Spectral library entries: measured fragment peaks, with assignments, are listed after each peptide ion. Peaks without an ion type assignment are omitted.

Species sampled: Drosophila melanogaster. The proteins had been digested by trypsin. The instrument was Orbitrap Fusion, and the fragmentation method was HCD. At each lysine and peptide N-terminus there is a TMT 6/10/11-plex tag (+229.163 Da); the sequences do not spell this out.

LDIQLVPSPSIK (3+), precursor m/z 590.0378
157.097 (10) (internal PS-CO)
167.081 (3) (internal PS-H2O)
185.092 (13) (internal PS)
230.170 (14) (tag ion)
315.259 (2) (a1)
337.225 (27) (y4 2+)
343.254 (5) (b1)
369.176 (1) (internal PSPS)
376.275 (35) (y1)
380.741 (3) (y5 2+)
429.268 (2) (y6 2+)
458.280 (32) (b2)
489.359 (20) (y2)
543.370 (3) (a3)
558.381 (2) (y3-H2O)
571.364 (29) (b3)
576.391 (26) (y3)
655.433 (2) (y4-H2O)
671.428 (9) (a4)
673.444 (48) (y4)
699.423 (100) (b4)
742.465 (2) (y5-H2O)
760.476 (14) (y5)
784.512 (10) (a5)
812.507 (59) (b5)
839.518 (4) (y6-H2O)
857.528 (55) (y6)
883.581 (4) (a6)
911.576 (16) (b6)
How sure: confident

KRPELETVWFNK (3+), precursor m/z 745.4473
120.081 (6) (Imm-F)
159.092 (16) (Imm-W)
230.170 (100) (tag ion)
372.268 (10) (b2 2+)
376.275 (39) (y1)
473.291 (5) (y2-NH3)
476.802 (9) (b4-NH3 2+)
485.315 (18) (b4 2+)
490.318 (41) (y2)
533.344 (4) (b5-NH3 2+)
587.428 (5) (b1)
597.866 (12) (b6-NH3 2+)
606.379 (19) (b6 2+)
637.387 (44) (y3)
647.897 (6) (b7-H2O 2+)
648.391 (15) (b7-NH3 2+)
656.903 (18) (b7 2+)
657.404 (21) (b7 2+ 13C)
697.925 (10) (b8-NH3 2+)
698.425 (12) (b8-NH3 2+ 13C)
706.438 (17) (b8 2+)
706.939 (21) (b8 2+ 13C)
739.776 (16) (parent-NH3 3+)
743.530 (4) (b2)
799.477 (12) (b9 2+)
799.978 (23) (b9 2+ 13C)
823.466 (39) (y4)
873.012 (5) (b10 2+)
922.536 (10) (y5)
930.032 (6) (b11 2+)
969.624 (4) (b4)
1023.583 (11) (y6)
1024.587 (11) (y6 13C)
1152.624 (4) (y7)
1265.709 (4) (y8)
1266.713 (5) (y8 13C)
1383.872 (7) (a8)
1384.875 (8) (a8 13C)
1411.868 (5) (b8)
1412.876 (5) (b8 13C)
1491.805 (4) (y10)
1492.807 (5) (y10 13C)
How sure: confident

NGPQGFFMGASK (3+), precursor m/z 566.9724
120.081 (84) (Imm-F)
177.102 (7) (internal GF-CO)
189.069 (4) (internal MG)
205.097 (1) (internal GF)
226.118 (1) (internal PQ)
230.170 (26) (tag ion)
251.121 (7) (internal FM-CO)
260.106 (2) (internal MGA)
279.116 (2) (internal FM)
287.181 (1) (y4-H2O 2+)
336.137 (3) (internal FMG)
344.213 (7) (b1)
376.275 (29) (y1)
401.234 (18) (b2)
445.297 (2) (y2-H2O)
463.307 (50) (y2)
498.287 (3) (b3)
534.344 (23) (y3)
573.355 (5) (y4-H2O)
591.366 (100) (y4)
598.350 (6) (a4)
609.319 (1) (b4-NH3)
626.345 (25) (b4)
655.372 (5) (a5)
666.340 (5) (b5-NH3)
683.367 (88) (b5)
704.397 (2) (y5-H2O)
722.406 (33) (y5)
802.440 (33) (a6)
813.408 (4) (b6-NH3)
830.435 (71) (b6)
869.475 (10) (y6)
949.509 (12) (a7)
960.476 (1) (b7-NH3)
977.503 (25) (b7)
How sure: confident

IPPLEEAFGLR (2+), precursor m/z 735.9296
120.081 (6) (Imm-F)
158.092 (2) (y1-NH3)
175.119 (8) (y1)
183.149 (4) (internal PL-CO)
211.144 (3) (internal PL)
230.170 (88) (tag ion)
259.092 (1) (internal EE)
271.176 (1) (y2-NH3)
276.134 (1) (internal AFG)
308.196 (2) (internal PPL)
315.259 (51) (a1)
328.197 (2) (y3-NH3)
340.186 (2) (internal PLE)
343.254 (47) (b1)
345.224 (2) (y3)
437.239 (7) (internal PPLE)
440.306 (2) (b2)
469.229 (2) (internal PLEE)
475.266 (2) (y4-NH3)
492.292 (3) (y4)
516.279 (6) (y9 2+)
540.266 (1) (internal PLEEA)
563.329 (12) (y5)
564.805 (18) (y10 2+)
566.281 (5) (internal PPLEE)
637.319 (5) (internal PPLEEA)
650.443 (3) (b4)
692.372 (11) (y6)
779.485 (3) (b5)
821.415 (9) (y7)
908.529 (2) (b6)
934.499 (9) (y8)
979.566 (3) (b7)
1031.551 (21) (y9)
1110.594 (5) (y10-H2O)
1111.578 (9) (y10-NH3)
1128.603 (100) (y10)
1183.656 (1) (b9)
How sure: confident

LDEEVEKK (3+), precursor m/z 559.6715
230.170 (100) (tag ion)
315.258 (12) (a1)
343.253 (17) (b1)
367.269 (15) (y2 2+)
376.275 (41) (y1)
430.281 (7) (a2)
458.280 (34) (b2)
481.325 (15) (y4 2+)
545.846 (13) (y5 2+)
553.668 (4) (parent-H2O 3+)
587.322 (10) (b3)
601.362 (4) (y6-H2O 2+)
610.367 (31) (y6 2+)
651.370 (6) (b7 2+)
667.881 (28) (y7 2+)
688.370 (5) (a4)
716.365 (20) (b4)
733.531 (4) (y2)
815.433 (9) (b5)
862.575 (5) (y3)
944.476 (12) (b6)
How sure: confident

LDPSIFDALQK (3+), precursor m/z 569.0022
120.081 (46) (Imm-F)
157.133 (4) (internal AL-CO)
159.076 (2) (internal DA-CO)
185.128 (2) (internal AL)
187.071 (2) (internal DA)
230.170 (21) (tag ion)
233.165 (2) (internal IF-CO)
235.107 (4) (internal FD-CO)
242.150 (2) (internal LQ)
244.157 (7) (y2-NH3 2+)
252.670 (3) (y2 2+)
261.159 (1) (internal IF)
263.102 (27) (internal FD)
300.699 (1) (y3-NH3 2+)
309.212 (2) (y3 2+)
315.259 (3) (a1)
334.139 (7) (internal FDA)
343.254 (7) (b1)
359.248 (2) (y1-NH3)
376.186 (6) (internal IFD)
376.275 (68) (y1)
458.281 (63) (b2)
486.323 (8) (y2-H2O)
487.307 (30) (y2-NH3)
504.334 (100) (y2)
555.333 (6) (b3)
560.271 (2) (internal PSIFD)
600.391 (2) (y3-NH3)
614.370 (9) (a4)
617.418 (33) (y3)
642.365 (81) (b4)
671.428 (3) (y4-NH3)
688.455 (16) (y4)
727.454 (26) (a5)
737.439 (9) (b5-H2O)
755.449 (71) (b5)
786.453 (2) (y5-NH3)
803.482 (16) (y5)
874.524 (2) (a6)
902.518 (5) (b6)
950.550 (5) (y6)
1017.544 (34) (b7)
1060.585 (2) (a8)
1088.581 (15) (b8)
1201.665 (1) (b9)
How sure: confident